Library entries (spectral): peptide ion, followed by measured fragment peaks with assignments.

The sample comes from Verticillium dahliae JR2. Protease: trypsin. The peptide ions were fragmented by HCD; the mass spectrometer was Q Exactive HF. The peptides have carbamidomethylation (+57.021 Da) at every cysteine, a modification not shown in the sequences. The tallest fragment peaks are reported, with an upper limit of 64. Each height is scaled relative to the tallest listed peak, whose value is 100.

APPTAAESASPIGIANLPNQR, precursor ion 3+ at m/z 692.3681
<pre>
[143.119:9] <int IG-CO>
[169.097:12] <b2>
[171.113:4] <int IG>
[175.119:10] <y1>
[183.149:14] <int PI-CO>
[186.087:7] <int AN>
[187.144:7]
[200.139:4]
[211.144:6] <int PI>
[212.104:4] <int PN>
[215.139:5]
[257.641:2] <y4++>
[268.167:14] <int PIG>
[286.150:2] <y2-NH3>
[296.161:5] <int PPT>
[299.172:6] <int IAN>
[303.177:2] <y2>
[305.148:6]
[353.256:5]
[367.200:10] <b4>
[417.222:5] <y3>
[420.225:2] <b5-H2O>
[433.209:9]
[438.236:11] <b5>
[469.274:2]
[481.733:4]
[497.249:15] <y4-NH3>
[509.271:7] <b6>
[514.274:100] <y4>
[561.274:2]
[567.278:12] <int PPTAAE>
[575.788:2]
[578.291:2]
[596.845:2] <y11++>
[627.358:19] <y5>
[638.314:12] <b7>
[648.306:13]
[657.384:2]
[707.338:7] <b8-H2O>
[724.371:6] <y6-NH3>
[725.349:9] <b8>
[741.401:58] <y6>
[752.365:4]
[761.383:4]
[778.375:4] <b9-H2O>
[794.370:4]
[795.411:10] <y7-NH3>
[796.391:12] <b9>
[812.439:50] <y7>
[823.406:4]
[831.377:2]
[841.404:6]
[847.395:5]
[865.405:29] <b10-H2O>
[883.416:27] <b10>
[925.520:7] <y8>
[965.526:9] <y9-NH3>
[977.459:2]
[982.544:38] <y9>
[997.494:2]
[1095.614:6]
[1132.563:2] <b13-H2O>
[1150.575:23] <b13>
[1192.672:5] <y11>
</pre>
Probability correct: 0.99

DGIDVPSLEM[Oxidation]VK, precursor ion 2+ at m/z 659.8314
<pre>
[110.072:4]
[120.081:12]
[129.103:29] <y1-H2O>
[131.118:5]
[136.076:20]
[143.118:9] <int GI-CO>
[147.113:7] <y1>
[155.082:8]
[171.113:5] <int GI>
[173.055:8] <b2>
[173.129:4] <int SL-CO>
[175.119:12]
[185.092:4] <int PS>
[187.108:12] <int DV-CO>
[201.123:6] <int SL>
[204.134:5]
[215.103:10] <int DV>
[215.139:5]
[221.129:5]
[226.119:5]
[227.103:16]
[229.118:11] <int ID>
[240.135:9]
[249.123:5]
[250.120:12]
[258.146:17] <a3>
[266.150:6]
[268.129:8] <b3-H2O>
[286.140:38] <b3>
[304.162:5]
[312.192:5]
[329.218:5] <y3-CH4SO>
[330.127:6]
[340.188:11]
[383.154:10] <b4-H2O>
[387.151:14]
[393.217:11] <y3>
[401.167:71] <b4>
[410.218:10] <y7++>
[427.219:7] <int PSLE>
[455.215:12]
[472.241:13] <a5>
[500.233:6] <b5>
[510.255:7]
[522.258:6] <y4>
[527.805:11]
[570.210:5]
[574.255:8] <int PSLEM[Oxidation]>
[609.322:5]
[632.353:5]
[644.410:10]
[673.326:10] <int PSLEM[Oxidation]V>
[714.341:5]
[715.349:5]
[722.380:8] <y6>
[755.431:67] <y7-CH4SO>
[819.429:100] <y7>
[829.485:4]
[854.492:5]
[918.491:9] <y8>
[969.524:11] <y9-CH4SO>
[1033.527:17] <y9>
[1034.517:7]
[1054.602:7]
</pre>
Probability correct: 0.99

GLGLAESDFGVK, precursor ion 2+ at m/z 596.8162
<pre>
[84.045:8] <Imm-E-H2O>
[84.081:10] <Imm-K-NH3>
[86.097:76] <Imm-L/I>
[101.071:6]
[102.055:11] <Imm-E>
[110.072:7]
[120.081:24] <Imm-F>
[129.103:14] <y1-H2O>
[130.086:9] <y1-NH3>
[136.076:29]
[143.118:100] <a2>
[145.097:12]
[147.113:21] <y1>
[157.133:7] <int LA-CO>
[159.093:3]
[169.133:3]
[171.113:46] <b2>
[173.092:8] <int AE-CO>
[175.120:12]
[185.129:3] <int LA>
[187.072:3]
[187.107:6]
[193.097:7]
[197.129:8]
[201.088:7] <int AE>
[201.124:3]
[207.113:8]
[211.181:7]
[215.141:4]
[217.083:3] <int ES>
[221.092:9]
[223.474:3]
[223.496:3]
[228.134:58] <b3>
[231.098:4]
[239.176:10]
[242.150:3] <int GLA>
[244.166:10]
[246.182:8] <y2>
[258.145:3]
[283.144:7]
[296.198:3]
[299.172:6]
[303.203:10] <y3>
[313.224:24] <a4>
[334.178:3]
[341.219:4] <b4>
[384.260:7]
[450.270:26] <y4>
[461.203:6]
[486.268:3]
[517.739:7]
[565.302:3] <y5>
[587.795:7]
[652.329:18] <y6>
[706.309:3]
[763.355:3]
[781.374:21] <y7>
[834.401:3] <y8-H2O>
[849.418:3]
[852.410:58] <y8>
[858.486:3]
[966.498:3]
[1022.518:24] <y10>
</pre>
Probability correct: 0.99

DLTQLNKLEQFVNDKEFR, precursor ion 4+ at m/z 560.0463
<pre>
[175.119:10] <y1>
[183.113:8]
[185.128:3]
[195.076:7]
[197.128:3] <int LT-H2O>
[201.124:100] <a2>
[212.103:3] <int TQ-H2O>
[215.139:3] <int LT>
[219.113:12]
[219.150:3]
[226.118:7] <y3++>
[229.118:22] <b2>
[229.156:3]
[230.114:20] <int TQ>
[234.145:7]
[240.096:3]
[243.144:3] <int NK>
[257.023:7]
[258.105:3]
[287.174:4]
[305.134:3]
[305.180:18]
[322.188:22] <y2>
[332.197:40]
[343.198:3] <int LTQ>
[386.063:10]
[404.074:10]
[404.701:3] <y6++>
[417.281:7]
[418.267:23]
[445.278:8]
[451.227:8] <y3>
[454.234:7] <y7++>
[471.156:5]
[487.324:3]
[499.149:10]
[517.161:6]
[527.772:3] <y8++>
[528.272:3] <y8++ iso1>
[531.351:18]
[570.185:9]
[579.324:16] <y4>
[583.288:9] <y9-NH3++>
[595.245:8]
[602.388:52]
[630.994:8]
[647.318:3] <y10-H2O++>
[656.319:3] <y10++>
[656.822:6]
[670.348:3] <y16+++>
[670.686:6] <y16+++ iso1>
[694.345:7] <y5>
[712.863:6] <y11++>
[715.471:8]
[776.904:3] <y12++>
[791.367:6] <y6-NH3>
[808.398:30] <y6>
[821.341:10]
[833.922:3] <y13++>
[890.460:7] <y14++>
[907.464:12] <y7>
[1054.523:8] <y8>
[1312.643:3]
[1565.063:3]
</pre>
Probability correct: 0.99

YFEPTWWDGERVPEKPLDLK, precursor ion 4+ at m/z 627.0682
<pre>
[175.119:3]
[181.097:6] <int PT-H2O>
[183.149:4]
[187.088:4]
[199.108:12] <int PT>
[209.092:4]
[242.187:5] <y2-H2O>
[249.124:8] <int FE-CO>
[260.140:10] <int TW-CO>
[260.197:37] <y2>
[277.118:10] <int FE>
[283.145:100] <a2>
[288.134:9] <int TW>
[305.158:4]
[310.140:2]
[311.139:34] <b2>
[326.171:12] <int VPE>
[367.175:5] <int PTW-H2O>
[375.223:5] <y3>
[385.189:4] <int PTW>
[440.185:7] <b3>
[448.255:6]
[454.266:4] <int VPEK>
[468.224:11]
[478.207:2]
[496.218:5]
[561.301:3] <y14+++>
[585.361:23] <y5>
[586.357:5]
[618.812:5]
[650.347:2]
[680.361:7] <int PEKPLD>
[686.299:2] <int PTWWD>
[689.365:11] <y17+++>
[690.897:28] <y12++>
[711.855:4]
[713.459:2] <y6>
[739.408:3] <y13-H2O++>
[743.347:2]
[748.411:25] <y13++>
[768.397:3]
[777.420:4]
[783.366:4]
[796.430:5]
[797.455:2]
[832.437:4] <y14-H2O++>
[836.420:2]
[841.450:38] <y14++>
[855.418:3]
[903.951:6]
[911.457:5]
[925.484:3] <y15-H2O++>
[929.422:3]
[934.492:22] <y15++>
[939.552:8] <y8>
[959.962:2]
[976.001:2] <y16-H2O++>
[985.015:13] <y16++>
[989.999:4]
[1033.546:8] <y17++>
[1097.545:4]
[1121.588:4]
[1236.621:4]
[1422.687:4]
</pre>
Probability correct: 0.99